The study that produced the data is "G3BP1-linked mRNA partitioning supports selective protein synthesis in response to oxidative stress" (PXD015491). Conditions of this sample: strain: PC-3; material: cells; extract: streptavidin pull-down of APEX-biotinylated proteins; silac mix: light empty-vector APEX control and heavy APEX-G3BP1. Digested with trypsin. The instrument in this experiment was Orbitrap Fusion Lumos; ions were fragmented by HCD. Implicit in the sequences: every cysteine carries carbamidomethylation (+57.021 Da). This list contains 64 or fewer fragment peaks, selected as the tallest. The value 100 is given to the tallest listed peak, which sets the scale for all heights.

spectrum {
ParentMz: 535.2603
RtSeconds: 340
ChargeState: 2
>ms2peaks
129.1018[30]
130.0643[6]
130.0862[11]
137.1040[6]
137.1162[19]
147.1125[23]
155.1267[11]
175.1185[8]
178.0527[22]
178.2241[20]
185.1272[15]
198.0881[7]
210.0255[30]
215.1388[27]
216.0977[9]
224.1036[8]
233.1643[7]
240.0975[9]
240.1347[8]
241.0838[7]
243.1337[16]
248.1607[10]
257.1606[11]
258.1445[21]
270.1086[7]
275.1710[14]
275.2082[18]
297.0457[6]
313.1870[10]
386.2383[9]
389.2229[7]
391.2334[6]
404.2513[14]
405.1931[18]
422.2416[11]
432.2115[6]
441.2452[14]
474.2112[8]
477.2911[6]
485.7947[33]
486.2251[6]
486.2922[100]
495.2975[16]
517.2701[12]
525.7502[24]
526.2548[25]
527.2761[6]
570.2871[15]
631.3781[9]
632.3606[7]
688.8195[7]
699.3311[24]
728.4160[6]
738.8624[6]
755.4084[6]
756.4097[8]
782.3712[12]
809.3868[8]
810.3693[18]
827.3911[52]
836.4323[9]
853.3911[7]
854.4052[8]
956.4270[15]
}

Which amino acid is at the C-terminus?
Arginine [R].

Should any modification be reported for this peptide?
Yes. The peptide carries the following: a heavy SILAC label on R8.

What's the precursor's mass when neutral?
The value is 1068.506 Da, the product of (m/z − 1.00728) and 2.

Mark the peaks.
185.1272 [y1]; 215.1388 [a2]; 243.1337 [b2]; 313.1870 [y2]; 405.1931 [y6-18^2+]; 441.2452 [y3]; 526.2548 [precursor-18^2+]; 570.2871 [y4]; 699.3311 [y5]; 809.3868 [y6-18]; 810.3693 [y6-17]; 827.3911 [y6]; 956.4270 [y7]

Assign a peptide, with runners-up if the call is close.
LEQEEQQR(+10.01)
Reliability: confident

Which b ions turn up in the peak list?
b2.

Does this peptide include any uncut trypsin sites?
None were missed.